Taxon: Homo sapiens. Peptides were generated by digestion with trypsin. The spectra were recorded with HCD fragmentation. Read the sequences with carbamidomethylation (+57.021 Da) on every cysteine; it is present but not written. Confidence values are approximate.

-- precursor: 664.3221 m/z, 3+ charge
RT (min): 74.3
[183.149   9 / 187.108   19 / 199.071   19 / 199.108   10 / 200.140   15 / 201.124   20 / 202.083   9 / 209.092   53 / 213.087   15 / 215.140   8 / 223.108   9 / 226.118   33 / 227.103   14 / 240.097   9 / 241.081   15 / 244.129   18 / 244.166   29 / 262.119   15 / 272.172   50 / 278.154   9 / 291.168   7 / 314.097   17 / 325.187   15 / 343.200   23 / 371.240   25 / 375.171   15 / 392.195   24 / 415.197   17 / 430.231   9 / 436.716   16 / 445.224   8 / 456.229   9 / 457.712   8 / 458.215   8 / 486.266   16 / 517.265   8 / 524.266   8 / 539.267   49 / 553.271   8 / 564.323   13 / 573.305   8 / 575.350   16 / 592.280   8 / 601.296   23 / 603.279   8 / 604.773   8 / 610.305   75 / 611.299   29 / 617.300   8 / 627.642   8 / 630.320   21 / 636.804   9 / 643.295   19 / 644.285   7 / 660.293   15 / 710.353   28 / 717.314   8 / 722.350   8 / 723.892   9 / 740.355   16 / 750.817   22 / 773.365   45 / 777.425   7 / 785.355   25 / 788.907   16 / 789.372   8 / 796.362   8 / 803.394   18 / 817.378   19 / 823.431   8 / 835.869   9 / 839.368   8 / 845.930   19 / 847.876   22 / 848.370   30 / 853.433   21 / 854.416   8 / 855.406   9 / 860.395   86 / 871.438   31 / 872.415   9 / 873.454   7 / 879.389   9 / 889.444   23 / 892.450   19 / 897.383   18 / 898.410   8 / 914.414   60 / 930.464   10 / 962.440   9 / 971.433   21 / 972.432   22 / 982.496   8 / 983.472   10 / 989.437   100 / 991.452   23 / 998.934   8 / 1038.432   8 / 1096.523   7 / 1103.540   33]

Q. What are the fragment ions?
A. y2 +MK at 278.154 | y3 +N at 392.195 | y4 +F at 539.267 | y5 +A at 610.305 | y6 +Y at 773.365 | y7 +S at 860.395 | y8 +E at 989.437 | b2 +DK at 244.129 | b3 +V at 343.200 | b4 +S at 430.231 | b5 +S at 517.265 | b8 +K[Carbamyl]NS at 889.444 | b8²⁺ at 445.224 | y3-NH3 at 375.171 | y8-H2O at 971.433 | y8-NH3 at 972.432 | y11-H2O²⁺ at 643.295 | b2-H2O at 226.118 | b2-NH3 at 227.103 | b3-H2O at 325.187 | b8-H2O at 871.438 | b8-NH3 at 872.415 | b8-NH3²⁺ at 436.716 | b11-NH3²⁺ at 601.296 | b16-NH3²⁺ at 914.414 | internal VS at 187.108 | internal SL at 201.124 | internal NS at 202.083 | internal FN at 262.119 | internal K[Carbamyl]NSL at 486.266

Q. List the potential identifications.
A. DKVSSK[Carbamyl]NSLESYAFNMK - confident, 99%

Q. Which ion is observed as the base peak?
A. The ion observed at m/z 989.437 is y8. It represents the last 8 residues (ESYAFNMK), charge 1+.

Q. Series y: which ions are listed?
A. y2, y3, y4, y5, y6, y7 and y8.